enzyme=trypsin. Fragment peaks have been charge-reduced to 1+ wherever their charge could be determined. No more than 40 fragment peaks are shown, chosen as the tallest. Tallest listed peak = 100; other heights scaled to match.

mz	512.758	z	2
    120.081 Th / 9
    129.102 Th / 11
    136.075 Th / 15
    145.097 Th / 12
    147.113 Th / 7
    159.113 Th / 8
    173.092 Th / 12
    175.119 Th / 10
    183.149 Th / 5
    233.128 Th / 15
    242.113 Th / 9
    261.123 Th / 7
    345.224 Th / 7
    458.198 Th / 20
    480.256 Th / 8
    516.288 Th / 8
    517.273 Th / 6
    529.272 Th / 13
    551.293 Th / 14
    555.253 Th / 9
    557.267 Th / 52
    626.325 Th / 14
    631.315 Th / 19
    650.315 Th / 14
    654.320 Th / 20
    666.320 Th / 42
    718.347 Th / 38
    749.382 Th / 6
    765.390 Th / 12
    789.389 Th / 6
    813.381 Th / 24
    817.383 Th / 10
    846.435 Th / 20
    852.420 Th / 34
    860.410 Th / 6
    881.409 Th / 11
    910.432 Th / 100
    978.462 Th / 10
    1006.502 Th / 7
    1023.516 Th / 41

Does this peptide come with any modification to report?
No reportable modification.

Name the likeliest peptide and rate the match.
ATSVDAAFSR [very strong]

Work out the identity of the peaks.
F immonium (120.081), a2 (145.097), b2 (173.092), y1 (175.119), b3-18 (242.113), y4 (480.256), y5 (551.293), y6 (666.320), y7 (765.390), y8 (852.420)

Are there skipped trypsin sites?
There are none.

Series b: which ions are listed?
b2.

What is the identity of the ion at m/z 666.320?
That's y6 at m/z 666.320, in other words the last 6 residues (DAAFSR), charge 1+.

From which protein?
polynucleotide adenylyltransferase (LOC104224284, A0A1U7WIY4, Nicotiana sylvestris), residues 503 to 512; the same sequence is also encoded elsewhere (other genes: 1).